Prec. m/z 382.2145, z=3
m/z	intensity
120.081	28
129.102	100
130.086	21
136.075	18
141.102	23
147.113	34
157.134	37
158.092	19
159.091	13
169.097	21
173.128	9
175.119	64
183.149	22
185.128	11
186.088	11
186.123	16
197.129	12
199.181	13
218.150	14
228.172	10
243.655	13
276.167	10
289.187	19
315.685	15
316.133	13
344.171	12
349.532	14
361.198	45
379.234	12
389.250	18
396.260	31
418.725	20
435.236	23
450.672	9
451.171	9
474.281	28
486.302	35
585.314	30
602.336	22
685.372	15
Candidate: KVPAM(+15.99)QLWR
Confidence: 0.99
Calculated mass: 1143.6223 Da | Explained intensity: 35% | Backbone bonds with an ion: 6 of 8 | Taxon: Cupriavidus metallidurans
Peak annotations:
mz,ion
158.092,y1-NH3
159.091,imm(W)
175.119,y1
228.172,b2
316.133,internal PAM(+15.99)
344.171,y2-NH3
361.198,y2
379.234,b4-NH3
396.260,b4
474.281,y3
585.314,y4-NH3
602.336,y4
685.372,y5-CH4SO

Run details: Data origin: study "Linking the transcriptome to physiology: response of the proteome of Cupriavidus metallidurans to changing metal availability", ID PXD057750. The material is from Cupriavidus metallidurans CH34. Recorded for this sample: medium: Tris-buffered mineral salt medium with sodium gluconate. The digesting enzyme was trypsin. Acquisition: HCD on Orbitrap Exploris 480.